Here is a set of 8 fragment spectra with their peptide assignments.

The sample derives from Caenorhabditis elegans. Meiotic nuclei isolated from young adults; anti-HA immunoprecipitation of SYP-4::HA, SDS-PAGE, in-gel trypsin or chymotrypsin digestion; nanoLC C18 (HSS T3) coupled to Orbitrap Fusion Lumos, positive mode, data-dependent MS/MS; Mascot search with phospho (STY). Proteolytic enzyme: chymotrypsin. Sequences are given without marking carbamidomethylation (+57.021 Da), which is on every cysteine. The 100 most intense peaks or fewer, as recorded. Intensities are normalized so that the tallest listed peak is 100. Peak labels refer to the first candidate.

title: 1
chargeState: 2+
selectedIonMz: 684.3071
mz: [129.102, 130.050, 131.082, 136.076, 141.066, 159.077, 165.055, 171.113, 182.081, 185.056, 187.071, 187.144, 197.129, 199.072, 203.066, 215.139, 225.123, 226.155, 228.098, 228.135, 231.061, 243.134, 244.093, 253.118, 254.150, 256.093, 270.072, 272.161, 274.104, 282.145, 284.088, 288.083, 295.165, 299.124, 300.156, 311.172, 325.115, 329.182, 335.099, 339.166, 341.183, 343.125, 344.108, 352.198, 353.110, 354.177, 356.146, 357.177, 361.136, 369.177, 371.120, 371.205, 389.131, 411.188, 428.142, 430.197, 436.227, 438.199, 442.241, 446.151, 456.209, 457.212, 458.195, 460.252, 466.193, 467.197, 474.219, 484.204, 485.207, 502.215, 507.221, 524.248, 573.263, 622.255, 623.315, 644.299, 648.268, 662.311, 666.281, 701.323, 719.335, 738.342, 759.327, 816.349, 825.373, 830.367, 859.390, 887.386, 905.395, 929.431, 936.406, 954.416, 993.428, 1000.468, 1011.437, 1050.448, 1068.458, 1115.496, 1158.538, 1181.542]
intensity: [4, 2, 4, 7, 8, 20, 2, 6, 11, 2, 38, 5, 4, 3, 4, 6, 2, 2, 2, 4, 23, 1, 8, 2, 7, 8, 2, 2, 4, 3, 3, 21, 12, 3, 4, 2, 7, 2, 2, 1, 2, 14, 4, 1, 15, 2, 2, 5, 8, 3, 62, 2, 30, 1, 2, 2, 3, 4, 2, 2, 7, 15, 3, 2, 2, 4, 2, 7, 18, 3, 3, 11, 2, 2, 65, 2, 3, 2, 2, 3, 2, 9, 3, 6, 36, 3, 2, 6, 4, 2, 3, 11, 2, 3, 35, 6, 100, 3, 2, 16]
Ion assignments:
imm(Y) 136.076
a2 159.077
int LG 171.113
y1 182.081
int SD-H2O 185.056
b2 187.071
int SD 203.066
int EL-CO 215.139
int EL-H2O 225.123
int LGG 228.135
int EL 243.134
int GGE 244.093
y2 253.118
int GES-H2O 256.093
a3 272.161
int GES 274.104
b3-H2O 282.145
b3 300.156
a4 329.182
b4-H2O 339.166
b4 357.177
int DVR 371.205
int GESD 389.131
int VRDA 442.241
y4-NH3 507.221
y4 524.248
y5 623.315
y6 738.342
y7 825.373
y8-H2O 936.406
y8 954.416
y9-H2O 993.428
b10 1000.468
y9 1011.437
y10-H2O 1050.448
y10 1068.458
b11 1115.496
y11 1181.542
Rank 1: GELGGESDVRDAY (0.99)
Modifications: none; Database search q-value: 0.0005

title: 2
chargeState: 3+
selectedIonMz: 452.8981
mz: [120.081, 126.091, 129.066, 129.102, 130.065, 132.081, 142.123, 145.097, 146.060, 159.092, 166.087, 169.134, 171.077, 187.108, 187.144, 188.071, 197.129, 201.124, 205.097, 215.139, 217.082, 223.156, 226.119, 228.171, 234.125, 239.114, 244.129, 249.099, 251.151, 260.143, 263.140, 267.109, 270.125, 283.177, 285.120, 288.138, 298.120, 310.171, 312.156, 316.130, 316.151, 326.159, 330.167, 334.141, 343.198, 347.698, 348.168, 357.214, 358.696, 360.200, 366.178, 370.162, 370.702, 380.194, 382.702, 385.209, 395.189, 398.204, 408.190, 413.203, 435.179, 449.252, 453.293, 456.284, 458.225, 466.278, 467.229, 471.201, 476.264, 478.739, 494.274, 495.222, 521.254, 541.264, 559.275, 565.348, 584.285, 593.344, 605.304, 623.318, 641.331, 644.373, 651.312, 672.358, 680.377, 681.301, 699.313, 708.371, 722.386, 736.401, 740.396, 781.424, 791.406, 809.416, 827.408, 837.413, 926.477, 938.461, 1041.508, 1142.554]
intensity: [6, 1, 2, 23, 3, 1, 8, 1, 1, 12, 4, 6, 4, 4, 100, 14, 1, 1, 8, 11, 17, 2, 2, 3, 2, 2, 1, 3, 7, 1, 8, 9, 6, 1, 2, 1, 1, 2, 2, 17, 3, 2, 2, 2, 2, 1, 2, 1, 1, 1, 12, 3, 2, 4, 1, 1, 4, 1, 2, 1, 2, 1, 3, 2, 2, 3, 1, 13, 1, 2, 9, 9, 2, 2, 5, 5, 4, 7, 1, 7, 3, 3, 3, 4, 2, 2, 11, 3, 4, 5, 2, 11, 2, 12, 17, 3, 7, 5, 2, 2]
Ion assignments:
imm(W) 159.092
a2 187.144
b2-H2O 197.129
y1 205.097
b2 215.139
int TD 217.082
int LH-CO 223.156
int VK 228.171
int HE-CO 239.114
int KD 244.129
int HE-H2O 249.099
int LH 251.151
int HE 267.109
int ITD-H2O 312.156
y2-H2O 316.130
int TDV 316.151
int ITD 330.167
y2 334.141
int DVK 343.198
int KDL 357.214
int DLH 366.178
int LHE 380.194
b4-H2O 413.203
int VKDL 456.284
int DVKD 458.225
y3 471.201
int KDLH 494.274
int DLHE 495.222
y8^2 521.254
y4 584.285
y5-H2O 681.301
y5 699.313
y6 827.408
y7 926.477
y8 1041.508
y9 1142.554
Rank 1: TITDVKDLHEW (0.99)
Modifications: none; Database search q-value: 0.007

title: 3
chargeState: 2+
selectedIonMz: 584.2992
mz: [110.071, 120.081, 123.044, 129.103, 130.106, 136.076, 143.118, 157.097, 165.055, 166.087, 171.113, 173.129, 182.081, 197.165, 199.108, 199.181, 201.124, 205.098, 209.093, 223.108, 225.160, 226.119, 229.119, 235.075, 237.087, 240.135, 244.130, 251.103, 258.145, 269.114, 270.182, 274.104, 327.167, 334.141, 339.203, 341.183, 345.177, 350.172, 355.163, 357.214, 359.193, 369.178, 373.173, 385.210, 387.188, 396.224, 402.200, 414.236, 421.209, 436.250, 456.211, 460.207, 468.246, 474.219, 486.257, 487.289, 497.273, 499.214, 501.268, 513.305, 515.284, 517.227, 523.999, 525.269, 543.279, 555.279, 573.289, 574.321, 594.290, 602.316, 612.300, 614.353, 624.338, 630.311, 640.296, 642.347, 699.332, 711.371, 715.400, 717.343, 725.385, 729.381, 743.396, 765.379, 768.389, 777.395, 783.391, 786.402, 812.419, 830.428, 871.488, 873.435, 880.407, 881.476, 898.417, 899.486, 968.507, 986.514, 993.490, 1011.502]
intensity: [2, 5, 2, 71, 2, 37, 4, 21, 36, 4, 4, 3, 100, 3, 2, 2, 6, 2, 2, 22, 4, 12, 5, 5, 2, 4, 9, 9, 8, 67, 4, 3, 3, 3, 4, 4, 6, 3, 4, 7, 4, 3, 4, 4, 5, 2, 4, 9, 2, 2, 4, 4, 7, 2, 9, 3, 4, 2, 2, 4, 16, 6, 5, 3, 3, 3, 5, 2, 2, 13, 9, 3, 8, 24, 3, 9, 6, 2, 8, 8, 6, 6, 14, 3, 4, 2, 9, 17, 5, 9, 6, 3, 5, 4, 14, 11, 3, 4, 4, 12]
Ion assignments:
a2 129.103
a2 isotope 130.106
imm(Y) 136.076
int GL-CO 143.118
b2 157.097
int GL 171.113
int LS-CO 173.129
y1 182.081
int LS 201.124
int LD 229.119
int KE-H2O 240.135
int DK 244.130
y2-H2O 251.103
int KE 258.145
y2 269.114
b3 270.182
int ESG 274.104
int KES-H2O 327.167
int KES 345.177
int DKE-H2O 355.163
a4 357.214
int DKE 373.173
b4 385.210
int ESGL 387.188
int KESG 402.200
y4-H2O 421.209
int DKES 460.207
int LDKE 486.257
b5 513.305
a6 614.353
b6-H2O 624.338
b6 642.347
b7-H2O 711.371
b7 729.381
y7-H2O 765.379
b8-H2O 768.389
y7 783.391
b8 786.402
a9 871.488
y8-H2O 880.407
b9-H2O 881.476
y8 898.417
b9 899.486
b10-H2O 968.507
b10 986.514
y9-H2O 993.490
y9 1011.502
Rank 1: GVLDKESGLSY (0.99)
Modifications: none; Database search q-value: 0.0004

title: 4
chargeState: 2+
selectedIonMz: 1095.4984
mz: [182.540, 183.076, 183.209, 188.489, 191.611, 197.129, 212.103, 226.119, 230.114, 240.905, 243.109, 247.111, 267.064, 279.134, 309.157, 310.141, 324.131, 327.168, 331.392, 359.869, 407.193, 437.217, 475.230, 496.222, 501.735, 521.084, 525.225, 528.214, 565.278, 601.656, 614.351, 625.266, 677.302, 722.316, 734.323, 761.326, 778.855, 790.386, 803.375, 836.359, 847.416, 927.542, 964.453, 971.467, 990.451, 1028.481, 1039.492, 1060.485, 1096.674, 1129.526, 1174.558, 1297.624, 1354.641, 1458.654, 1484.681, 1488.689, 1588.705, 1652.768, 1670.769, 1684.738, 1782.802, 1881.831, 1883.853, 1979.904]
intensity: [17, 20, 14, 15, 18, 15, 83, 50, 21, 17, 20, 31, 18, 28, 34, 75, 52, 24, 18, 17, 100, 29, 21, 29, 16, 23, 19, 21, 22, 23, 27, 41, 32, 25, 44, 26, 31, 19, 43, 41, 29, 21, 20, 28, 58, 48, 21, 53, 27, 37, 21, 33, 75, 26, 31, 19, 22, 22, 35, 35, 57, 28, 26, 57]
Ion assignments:
b3 212.103
int GPA 226.119
int ATG 230.114
int GQG 243.109
b4 309.157
int PPD 310.141
int GHE 324.131
int GPAT 327.168
int PPPD 407.193
int GHEI 437.217
int PPDW 496.222
int PDWE 528.214
y11^2 565.278
int PPDWE 625.266
int PPPDWE 722.316
y7 803.375
b8 836.359
y9 971.467
b10 990.451
y10 1028.481
y11 1129.526
y13 1297.624
y14 1354.641
y16-NH3 1652.768
y18 1881.831
Rank 1: GGPPPDWEGPATGPAGQGHEIY (0.90)
Modifications: none; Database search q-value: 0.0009

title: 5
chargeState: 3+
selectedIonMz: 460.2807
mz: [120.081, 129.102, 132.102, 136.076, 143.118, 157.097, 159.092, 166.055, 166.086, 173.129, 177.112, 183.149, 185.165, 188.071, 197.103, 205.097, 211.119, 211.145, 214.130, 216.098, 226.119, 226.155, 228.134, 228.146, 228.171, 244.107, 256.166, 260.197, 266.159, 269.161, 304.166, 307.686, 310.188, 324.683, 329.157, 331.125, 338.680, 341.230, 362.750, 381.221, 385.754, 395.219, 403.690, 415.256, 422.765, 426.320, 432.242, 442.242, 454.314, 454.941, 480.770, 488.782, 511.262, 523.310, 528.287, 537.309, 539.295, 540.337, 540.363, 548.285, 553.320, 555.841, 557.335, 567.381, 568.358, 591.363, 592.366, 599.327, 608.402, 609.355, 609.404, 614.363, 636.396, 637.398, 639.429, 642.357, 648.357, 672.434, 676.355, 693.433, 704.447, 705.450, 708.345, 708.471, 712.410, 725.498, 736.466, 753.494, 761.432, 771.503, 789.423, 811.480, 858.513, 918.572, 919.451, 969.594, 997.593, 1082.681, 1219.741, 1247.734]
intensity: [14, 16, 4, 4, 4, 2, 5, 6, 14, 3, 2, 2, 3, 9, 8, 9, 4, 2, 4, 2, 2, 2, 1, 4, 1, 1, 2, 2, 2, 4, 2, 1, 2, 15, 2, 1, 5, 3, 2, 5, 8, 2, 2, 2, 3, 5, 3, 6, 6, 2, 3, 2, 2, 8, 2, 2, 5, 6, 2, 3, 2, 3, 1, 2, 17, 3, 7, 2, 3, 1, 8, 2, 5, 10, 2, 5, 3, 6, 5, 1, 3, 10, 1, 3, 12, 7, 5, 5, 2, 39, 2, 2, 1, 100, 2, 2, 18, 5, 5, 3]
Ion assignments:
y1 132.102
b2-NH3 211.119
b2 228.146
y2 269.161
b3 341.230
a4 426.320
b4 454.314
a5 540.363
b10^2 555.841
b5 568.358
y6 712.410
y7 811.480
a9 969.594
b9 997.593
a11 1219.741
b11 1247.734
Rank 1: ARIINVSSRIHL (0.90)
Modifications: none; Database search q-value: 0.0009

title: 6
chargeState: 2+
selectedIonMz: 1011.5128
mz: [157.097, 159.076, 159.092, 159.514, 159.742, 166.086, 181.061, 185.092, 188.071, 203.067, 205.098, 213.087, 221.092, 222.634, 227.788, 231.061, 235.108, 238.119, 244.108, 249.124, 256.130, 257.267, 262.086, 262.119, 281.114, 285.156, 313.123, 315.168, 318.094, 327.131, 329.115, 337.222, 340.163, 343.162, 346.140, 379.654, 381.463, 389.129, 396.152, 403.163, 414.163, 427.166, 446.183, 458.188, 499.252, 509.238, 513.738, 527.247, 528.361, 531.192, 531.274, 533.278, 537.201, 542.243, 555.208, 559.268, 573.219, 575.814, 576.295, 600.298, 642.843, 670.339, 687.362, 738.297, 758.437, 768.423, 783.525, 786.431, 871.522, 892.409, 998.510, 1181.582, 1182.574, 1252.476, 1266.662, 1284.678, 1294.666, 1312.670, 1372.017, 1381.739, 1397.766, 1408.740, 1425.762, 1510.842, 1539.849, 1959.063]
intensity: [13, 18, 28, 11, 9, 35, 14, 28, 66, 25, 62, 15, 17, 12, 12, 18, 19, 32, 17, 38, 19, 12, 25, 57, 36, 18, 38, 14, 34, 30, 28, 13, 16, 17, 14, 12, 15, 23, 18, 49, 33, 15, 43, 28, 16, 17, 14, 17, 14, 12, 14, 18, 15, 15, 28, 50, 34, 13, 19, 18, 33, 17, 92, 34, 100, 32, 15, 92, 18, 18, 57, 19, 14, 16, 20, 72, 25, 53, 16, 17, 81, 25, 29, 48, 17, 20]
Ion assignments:
y1 166.086
y2-CH4SO 249.124
int IGN 285.156
y2 313.123
int NSI 315.168
int PDN 327.131
int CEI 403.163
int PDNS 414.163
y3 427.166
b3 446.183
int PDNSI 527.247
a4 531.274
b4-NH3 542.243
b4 559.268
b10^2 600.298
b5-NH3 670.339
b5 687.362
a6 758.437
b6-H2O 768.423
b6 786.431
b8 998.510
b10-H2O 1181.582
a11 1284.678
b11-H2O 1294.666
b11 1312.670
a12 1397.766
b12-NH3 1408.740
b12 1425.762
Rank 1: RCEIKVPDNSIIIGNM(ox)F (0.99)
Modifications: oxidation on M16; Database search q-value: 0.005

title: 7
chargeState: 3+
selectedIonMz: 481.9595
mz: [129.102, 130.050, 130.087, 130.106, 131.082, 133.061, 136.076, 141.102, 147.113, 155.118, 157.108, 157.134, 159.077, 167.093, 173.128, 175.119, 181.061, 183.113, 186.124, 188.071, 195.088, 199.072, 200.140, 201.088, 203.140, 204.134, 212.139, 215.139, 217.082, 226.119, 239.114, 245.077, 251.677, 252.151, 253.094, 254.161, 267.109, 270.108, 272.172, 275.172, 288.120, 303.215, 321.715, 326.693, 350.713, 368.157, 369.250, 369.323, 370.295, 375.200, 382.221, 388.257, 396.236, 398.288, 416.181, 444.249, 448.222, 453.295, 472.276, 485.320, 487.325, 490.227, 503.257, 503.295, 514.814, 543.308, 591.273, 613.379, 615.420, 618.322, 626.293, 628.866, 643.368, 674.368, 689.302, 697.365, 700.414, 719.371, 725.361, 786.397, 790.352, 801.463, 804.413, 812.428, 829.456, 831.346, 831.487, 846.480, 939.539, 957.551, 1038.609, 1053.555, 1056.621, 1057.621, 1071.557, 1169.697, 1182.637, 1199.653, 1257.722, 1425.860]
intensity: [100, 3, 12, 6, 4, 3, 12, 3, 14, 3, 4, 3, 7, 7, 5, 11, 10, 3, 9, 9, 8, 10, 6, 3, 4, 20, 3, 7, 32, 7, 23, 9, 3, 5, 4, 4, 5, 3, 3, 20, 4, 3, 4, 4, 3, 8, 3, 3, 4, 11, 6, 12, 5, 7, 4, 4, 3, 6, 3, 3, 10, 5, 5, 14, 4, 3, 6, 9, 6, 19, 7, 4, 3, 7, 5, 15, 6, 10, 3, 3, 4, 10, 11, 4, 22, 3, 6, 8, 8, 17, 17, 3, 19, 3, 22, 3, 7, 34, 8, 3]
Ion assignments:
y1-H2O 129.102
y1-NH3 130.087
y1-H2O isotope 130.106
y1 147.113
y2-H2O 186.124
y2 204.134
y3 275.172
b6^2 350.713
a3 370.295
y4 388.257
b3 398.288
int SEKV 444.249
b4 485.320
y5 487.325
b5 613.379
y6 615.420
b6 700.414
a7 801.463
b7-NH3 812.428
b7 829.456
y8 831.487
b8-H2O 939.539
b8 957.551
b9-H2O 1038.609
b9 1056.621
b9 isotope 1057.621
b10 1169.697
Rank 1: RKISQSEKVIAGK (0.99)
Modifications: none; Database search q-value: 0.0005

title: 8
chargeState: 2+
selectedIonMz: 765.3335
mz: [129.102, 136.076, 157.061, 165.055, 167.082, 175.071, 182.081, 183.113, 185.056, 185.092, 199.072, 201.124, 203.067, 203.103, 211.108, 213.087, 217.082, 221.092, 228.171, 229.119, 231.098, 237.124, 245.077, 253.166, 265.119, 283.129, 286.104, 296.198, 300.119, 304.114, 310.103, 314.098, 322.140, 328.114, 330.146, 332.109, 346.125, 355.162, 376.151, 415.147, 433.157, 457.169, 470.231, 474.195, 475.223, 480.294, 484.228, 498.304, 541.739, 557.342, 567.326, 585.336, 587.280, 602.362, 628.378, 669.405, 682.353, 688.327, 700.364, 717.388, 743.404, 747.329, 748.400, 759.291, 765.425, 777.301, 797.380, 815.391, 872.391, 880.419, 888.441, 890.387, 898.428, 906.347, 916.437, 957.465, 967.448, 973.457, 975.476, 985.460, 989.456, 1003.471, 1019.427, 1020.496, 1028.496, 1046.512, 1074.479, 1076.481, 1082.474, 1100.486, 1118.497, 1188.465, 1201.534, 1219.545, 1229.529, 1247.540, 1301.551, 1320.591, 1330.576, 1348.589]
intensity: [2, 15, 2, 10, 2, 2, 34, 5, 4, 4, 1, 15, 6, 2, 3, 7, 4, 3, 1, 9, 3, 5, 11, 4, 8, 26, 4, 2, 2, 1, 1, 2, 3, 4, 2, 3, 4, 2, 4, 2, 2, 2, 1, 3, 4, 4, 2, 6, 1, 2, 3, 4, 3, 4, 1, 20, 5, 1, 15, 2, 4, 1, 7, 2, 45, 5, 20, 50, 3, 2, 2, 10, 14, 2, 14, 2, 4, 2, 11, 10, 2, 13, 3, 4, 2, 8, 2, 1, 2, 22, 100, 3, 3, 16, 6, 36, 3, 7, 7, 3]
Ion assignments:
imm(Y) 136.076
int SD-CO 175.071
y1 182.081
int SD-H2O 185.056
int DT-H2O 199.072
a2 201.124
int SD 203.067
int ET-CO 203.103
b2-H2O 211.108
int ET-H2O 213.087
int DT 217.082
b2 229.119
int ET 231.098
int DE 245.077
y2-H2O 265.119
y2 283.129
int DTS-H2O 286.104
int DTS 304.114
int DDT-H2O 314.098
int DET-H2O 328.114
int DDT 332.109
int DET 346.125
int TSDE 433.157
int RSDD 474.195
b4-H2O 480.294
b4 498.304
a5 557.342
b5-H2O 567.326
b5 585.336
b6-H2O 682.353
b6 700.364
b7-H2O 797.380
b7 815.391
a8 888.441
b8-H2O 898.428
b8 916.437
a9 975.476
b9-H2O 985.460
b9 1003.471
b10-H2O 1100.486
b10 1118.497
y10 1188.465
a11 1219.545
b11-H2O 1229.529
b11 1247.540
y11 1301.551
a12 1320.591
b12-H2O 1330.576
b12 1348.589
Rank 1: EVIRSDDTSDETY (0.99)
Modifications: none; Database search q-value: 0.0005